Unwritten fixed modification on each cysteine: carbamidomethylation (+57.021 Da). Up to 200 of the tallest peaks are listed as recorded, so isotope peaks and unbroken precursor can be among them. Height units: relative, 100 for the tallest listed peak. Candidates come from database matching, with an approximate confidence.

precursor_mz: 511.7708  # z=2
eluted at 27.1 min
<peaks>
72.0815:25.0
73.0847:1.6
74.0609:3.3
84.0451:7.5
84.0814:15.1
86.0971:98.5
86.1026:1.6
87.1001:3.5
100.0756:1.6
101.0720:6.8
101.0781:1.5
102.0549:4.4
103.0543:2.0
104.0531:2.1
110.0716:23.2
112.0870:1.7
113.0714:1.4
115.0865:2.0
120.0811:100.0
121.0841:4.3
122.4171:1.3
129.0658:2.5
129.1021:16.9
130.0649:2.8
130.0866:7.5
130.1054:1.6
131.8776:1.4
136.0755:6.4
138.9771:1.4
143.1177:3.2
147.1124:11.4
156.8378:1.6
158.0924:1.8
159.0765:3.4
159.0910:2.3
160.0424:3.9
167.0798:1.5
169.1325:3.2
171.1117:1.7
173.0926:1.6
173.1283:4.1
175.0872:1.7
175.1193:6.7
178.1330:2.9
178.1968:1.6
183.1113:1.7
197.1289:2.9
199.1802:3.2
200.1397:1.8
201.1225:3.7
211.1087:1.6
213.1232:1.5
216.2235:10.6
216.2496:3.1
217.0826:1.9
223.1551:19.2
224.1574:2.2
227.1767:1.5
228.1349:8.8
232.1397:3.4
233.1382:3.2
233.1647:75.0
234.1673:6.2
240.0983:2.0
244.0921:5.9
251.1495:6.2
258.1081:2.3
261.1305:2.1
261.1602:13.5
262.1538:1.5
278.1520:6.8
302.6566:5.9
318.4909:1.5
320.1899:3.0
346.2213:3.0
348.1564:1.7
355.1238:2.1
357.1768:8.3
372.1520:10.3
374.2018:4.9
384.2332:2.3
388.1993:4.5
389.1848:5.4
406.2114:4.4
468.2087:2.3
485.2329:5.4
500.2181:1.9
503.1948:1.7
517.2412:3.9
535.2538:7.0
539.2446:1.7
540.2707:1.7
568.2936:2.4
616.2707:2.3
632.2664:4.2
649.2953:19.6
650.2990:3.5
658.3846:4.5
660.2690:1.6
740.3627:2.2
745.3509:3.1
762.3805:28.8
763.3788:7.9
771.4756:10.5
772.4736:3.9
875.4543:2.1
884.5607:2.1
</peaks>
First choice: FIINEQMK
Chance of being right: 99%
Lower-ranked matches: none found
Formula: C46H75N11O13S
Error: +0.4 ppm
Explained intensity: 68%
Precursor neutral mass: 1021.527 Da
Order taken from the database: F1-I2
Annotation:
84.05 E-H2O immonium
84.08 K-NH3 immonium
86.10 L/I immonium
87.10 L/I immonium isotope
101.07 Q immonium
102.05 E immonium
104.05 M immonium
120.08 F immonium
121.08 F immonium isotope
129.10 y1-H2O
130.09 y1-NH3
130.11 y1-H2O isotope
147.11 y1
199.18 internal II-CO
200.14 internal IN-CO
227.18 internal II
228.13 internal IN
233.16 a2
234.17 a2 isotope
240.10 internal EQ-H2O
244.09 internal NE
258.11 internal EQ
261.16 b2
278.15 y2
357.18 internal INE
372.15 internal NEQ
388.20 y3-H2O
389.18 y3-NH3
406.21 y3
485.23 internal INEQ
503.19 internal NEQM
517.24 y4-H2O
535.25 y4
632.27 y5-NH3
649.30 y5
650.30 y5 isotope
745.35 y6-NH3
762.38 y6
763.38 y6 isotope

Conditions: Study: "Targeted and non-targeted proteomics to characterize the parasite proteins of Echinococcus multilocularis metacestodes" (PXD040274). Source species: Echinococcus multilocularis. Conditions of this sample: material: metacestode vesicle tissue; method: nanoLC C18, Q Exactive, data-dependent label-free. Digestion protease: trypsin. These are HCD spectra.